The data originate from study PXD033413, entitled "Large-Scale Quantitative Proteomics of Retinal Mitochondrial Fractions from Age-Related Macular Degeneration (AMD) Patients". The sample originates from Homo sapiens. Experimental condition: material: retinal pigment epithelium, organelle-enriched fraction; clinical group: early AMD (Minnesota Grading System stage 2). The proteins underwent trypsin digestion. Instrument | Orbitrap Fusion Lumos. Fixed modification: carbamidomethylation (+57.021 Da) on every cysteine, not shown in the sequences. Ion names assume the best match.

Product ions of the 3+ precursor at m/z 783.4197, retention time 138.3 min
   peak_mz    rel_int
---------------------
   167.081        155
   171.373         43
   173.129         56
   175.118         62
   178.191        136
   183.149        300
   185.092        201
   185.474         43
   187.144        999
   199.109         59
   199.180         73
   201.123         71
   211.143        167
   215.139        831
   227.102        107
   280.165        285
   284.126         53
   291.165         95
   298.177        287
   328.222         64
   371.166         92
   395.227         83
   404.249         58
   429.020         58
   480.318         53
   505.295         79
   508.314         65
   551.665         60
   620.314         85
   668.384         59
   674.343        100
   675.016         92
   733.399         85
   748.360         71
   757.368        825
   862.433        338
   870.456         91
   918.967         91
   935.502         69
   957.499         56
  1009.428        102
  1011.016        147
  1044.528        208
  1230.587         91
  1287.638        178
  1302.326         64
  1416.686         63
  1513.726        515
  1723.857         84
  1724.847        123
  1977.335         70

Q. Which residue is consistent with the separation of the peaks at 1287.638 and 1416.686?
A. Gap 129.048: glutamate (E), residue mass 129.043.

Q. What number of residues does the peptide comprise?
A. Its length is 22 residues.

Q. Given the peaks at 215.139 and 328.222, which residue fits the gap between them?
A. A residue mass of 113.084, that of leucine or isoleucine (L/I), matches the observed gap of 113.083.

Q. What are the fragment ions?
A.
| m/z | ion |
|---|---|
| 291.165 | y3 +GSK |
| 404.249 | y4 +L |
| 505.295 | y5 +T |
| 620.314 | y6 +D |
| 733.399 | y7 +L |
| 870.456 | y8 +H |
| 957.499 | y9 +S |
| 1044.528 | y10 +S |
| 1287.638 | y12 +GW |
| 1416.686 | y13 +E |
| 1513.726 | y14 +P |
| 757.368 | y14(2+) |
| 1723.857 | y16 +PL |
| 862.433 | y16(2+) |
| 918.967 | y17(2+) +L |
| 1011.016 | y19(2+) +PS |
| 674.343 | y19(3+) |
| 215.139 | b2 +TL |
| 328.222 | b3 +L |
| 748.360 | y14-H2O(2+) |
| 187.144 | a2 |
| 167.081 | int(PS-H2O) |
| 173.129 | int(SL-CO) |
| 183.149 | int(LP-CO) |
| 185.092 | int(PS) |
| 199.109 | int(PE-CO) |
| 201.123 | int(SL) |
| 211.143 | int(LP) |
| 227.102 | int(PE) |
| 280.165 | int(LPS-H2O) |
| 298.177 | int(LPS) |
| 395.227 | int(PSLP) |
| 508.314 | int(PSLPL) |
| 1724.847 | y16+i |

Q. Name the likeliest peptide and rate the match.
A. TLLPSLPLPEGWSSHLDTLGSK (prob. 99%)